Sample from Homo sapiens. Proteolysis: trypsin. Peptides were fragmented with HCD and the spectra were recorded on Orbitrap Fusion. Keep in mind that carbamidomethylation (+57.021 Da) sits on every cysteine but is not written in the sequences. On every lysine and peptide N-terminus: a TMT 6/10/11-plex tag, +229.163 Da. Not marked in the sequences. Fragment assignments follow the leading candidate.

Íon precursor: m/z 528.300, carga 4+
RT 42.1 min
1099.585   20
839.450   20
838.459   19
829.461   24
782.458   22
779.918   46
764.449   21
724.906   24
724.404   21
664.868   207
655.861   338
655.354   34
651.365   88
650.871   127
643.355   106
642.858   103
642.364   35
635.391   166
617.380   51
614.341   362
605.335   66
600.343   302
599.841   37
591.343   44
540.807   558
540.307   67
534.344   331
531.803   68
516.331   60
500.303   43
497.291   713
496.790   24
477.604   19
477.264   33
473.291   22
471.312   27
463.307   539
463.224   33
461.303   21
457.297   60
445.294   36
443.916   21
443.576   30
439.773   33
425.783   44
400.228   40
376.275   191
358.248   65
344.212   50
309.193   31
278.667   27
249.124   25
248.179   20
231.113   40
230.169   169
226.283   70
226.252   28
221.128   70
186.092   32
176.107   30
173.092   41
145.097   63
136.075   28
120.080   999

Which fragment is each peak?
376.275 (y1), 463.307 (y2), 534.344 (y3), 635.391 (y4), 782.458 (y5), 358.248 (b2 2+), 439.773 (b3 2+), 497.291 (b4 2+), 540.807 (b5 2+), 614.341 (b6 2+), 664.868 (b7 2+), 445.294 (y2-H2O), 516.331 (y3-H2O), 617.380 (y4-H2O), 309.193 (y4-H2O 2+), 764.449 (y5-H2O), 531.803 (b5-H2O 2+), 605.335 (b6-H2O 2+), 655.861 (b7-H2O 2+), 779.918 (b9-H2O 2+), 145.097 (int. TA-CO), 173.092 (int. TA), 221.128 (int. FT-CO), 231.113 (int. FT-H2O), 249.124 (int. FT), 120.080 (imm(F)), 136.075 (imm(Y)), 230.169 (whole tag)

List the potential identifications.
KQYDSFTFTASK
Reliability: 99%

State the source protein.
Transmembrane emp24 domain-containing protein 7 (TMED7, Q9Y3B3), residues 91 to 102 (other genes whose proteins hold it: 1).

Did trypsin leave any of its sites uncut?
Missed cleavage count: 1; located after K1.

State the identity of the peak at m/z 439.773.
You are looking at b3 2+ at m/z 439.773, which corresponds to the first 3 residues (KQY), charge 2+.